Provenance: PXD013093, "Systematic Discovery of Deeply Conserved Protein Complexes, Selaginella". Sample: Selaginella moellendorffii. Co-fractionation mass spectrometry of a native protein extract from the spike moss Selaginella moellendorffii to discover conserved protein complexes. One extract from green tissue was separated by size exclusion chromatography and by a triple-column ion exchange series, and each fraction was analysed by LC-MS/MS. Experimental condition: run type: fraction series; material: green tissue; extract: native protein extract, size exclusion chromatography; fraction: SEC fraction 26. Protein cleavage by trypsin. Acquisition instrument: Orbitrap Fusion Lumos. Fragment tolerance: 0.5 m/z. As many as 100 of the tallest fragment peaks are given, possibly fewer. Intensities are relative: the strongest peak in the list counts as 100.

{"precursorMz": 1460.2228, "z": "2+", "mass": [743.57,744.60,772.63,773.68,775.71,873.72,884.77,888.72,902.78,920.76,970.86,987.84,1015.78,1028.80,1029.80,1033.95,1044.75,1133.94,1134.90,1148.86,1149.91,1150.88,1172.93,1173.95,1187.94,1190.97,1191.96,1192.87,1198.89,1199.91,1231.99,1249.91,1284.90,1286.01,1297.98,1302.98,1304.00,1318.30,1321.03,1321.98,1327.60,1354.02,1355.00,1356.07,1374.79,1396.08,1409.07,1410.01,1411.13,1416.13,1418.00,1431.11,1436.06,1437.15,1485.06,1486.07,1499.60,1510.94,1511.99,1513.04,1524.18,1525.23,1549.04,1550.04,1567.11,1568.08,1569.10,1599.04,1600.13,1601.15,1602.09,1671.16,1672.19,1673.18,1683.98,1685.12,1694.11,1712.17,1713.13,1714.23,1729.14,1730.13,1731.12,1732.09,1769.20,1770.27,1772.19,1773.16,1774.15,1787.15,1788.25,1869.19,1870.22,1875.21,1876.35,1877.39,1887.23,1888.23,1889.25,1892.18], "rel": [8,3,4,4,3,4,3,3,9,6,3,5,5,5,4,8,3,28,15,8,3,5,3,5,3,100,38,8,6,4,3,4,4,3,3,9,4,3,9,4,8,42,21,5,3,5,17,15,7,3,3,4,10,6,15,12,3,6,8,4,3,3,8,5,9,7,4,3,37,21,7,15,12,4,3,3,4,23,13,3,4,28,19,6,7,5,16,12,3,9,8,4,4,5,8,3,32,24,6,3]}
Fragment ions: {"873.72": "y8", "1133.94": "y10 +PY", "1190.97": "y11 +G", "1354.02": "y12 +Y", "1485.06": "y13 +M", "1600.13": "y14 +D", "1671.16": "y15 +A", "1772.19": "y16 +T", "1887.23": "y17 +D", "920.76": "b9", "1033.95": "b10 +L", "1148.86": "b11 +D", "1249.91": "b12 +T", "1321.03": "b13 +A", "1436.06": "b14 +D", "1567.11": "b15 +M", "1730.13": "b16 +Y", "1787.15": "b17 +G", "1173.95": "y11-NH3", "1869.19": "y17-H2O", "902.78": "b9-H2O", "1015.78": "b10-H2O", "1231.99": "b12-H2O", "1302.98": "b13-H2O", "1418.00": "b14-H2O", "1549.04": "b15-H2O", "1712.17": "b16-H2O", "1769.20": "b17-H2O", "1134.90": "y10 isotope", "1149.91": "b11 isotope", "1191.96": "y11 isotope", "1304.00": "b13-H2O isotope", "1321.98": "b13 isotope", "1355.00": "y12 isotope", "1437.15": "b14 isotope", "1486.07": "y13 isotope", "1550.04": "b15-H2O isotope", "1568.08": "b15 isotope", "1601.15": "y14 isotope", "1672.19": "y15 isotope", "1713.13": "b16-H2O isotope", "1731.12": "b16 isotope", "1770.27": "b17-H2O isotope", "1773.16": "y16 isotope", "1788.25": "b17 isotope", "1888.23": "y17 isotope"}
Peptide matches: {"TAIESGITFLDTADMYGPYTNEILVGK": "99%"}
PTMs: none
Error: +1.7 ppm
Share of listed intensity explained: 72%
Bond coverage: 10 of 26
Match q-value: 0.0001
Measured neutral mass: 2918.431 Da
Stretches of unproven order: T1-F9, P18-Y19, T20-K27